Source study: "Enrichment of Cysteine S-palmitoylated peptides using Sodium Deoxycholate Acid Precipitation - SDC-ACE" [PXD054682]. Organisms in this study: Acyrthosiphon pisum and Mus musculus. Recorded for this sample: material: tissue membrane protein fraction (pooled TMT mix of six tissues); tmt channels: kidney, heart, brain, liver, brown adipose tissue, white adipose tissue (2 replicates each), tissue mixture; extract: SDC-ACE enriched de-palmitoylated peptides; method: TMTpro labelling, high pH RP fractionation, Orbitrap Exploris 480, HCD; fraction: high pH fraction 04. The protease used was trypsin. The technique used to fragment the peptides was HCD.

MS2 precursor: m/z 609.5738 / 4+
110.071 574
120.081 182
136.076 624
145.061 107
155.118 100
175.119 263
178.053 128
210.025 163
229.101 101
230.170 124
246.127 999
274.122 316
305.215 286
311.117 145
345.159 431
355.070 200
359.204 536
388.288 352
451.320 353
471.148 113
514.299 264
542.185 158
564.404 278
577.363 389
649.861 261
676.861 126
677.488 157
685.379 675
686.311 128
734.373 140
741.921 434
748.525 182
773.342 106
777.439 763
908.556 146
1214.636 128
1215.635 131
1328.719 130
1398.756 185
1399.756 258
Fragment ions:
175.119 y(1) +R
359.204 y(3) +PS
686.311 y(6) +PDD
773.342 y(7) +S
676.861 y(9) 2+ +FK[TMTpro]
734.373 y(10) 2+ +D
145.061 b(2) +SG
577.363 b(3) +K[TMTpro]
120.081 imm. F
136.076 imm. Y
305.215 tag ion
Proposed peptide: SGK[TMTpro]YDLDFK[TMTpro]SPDDPSR (99%)
Molecular formula: C95[13C]14H169N23[15N]4O35
Matched intensity: 26%
Bond coverage: 8 of 15
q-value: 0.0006
Precursor neutral mass: 2434.266 Da
Order not shown by the fragments: S1-G2, Y4-L6, F8-K9, P11-D13, P14-S15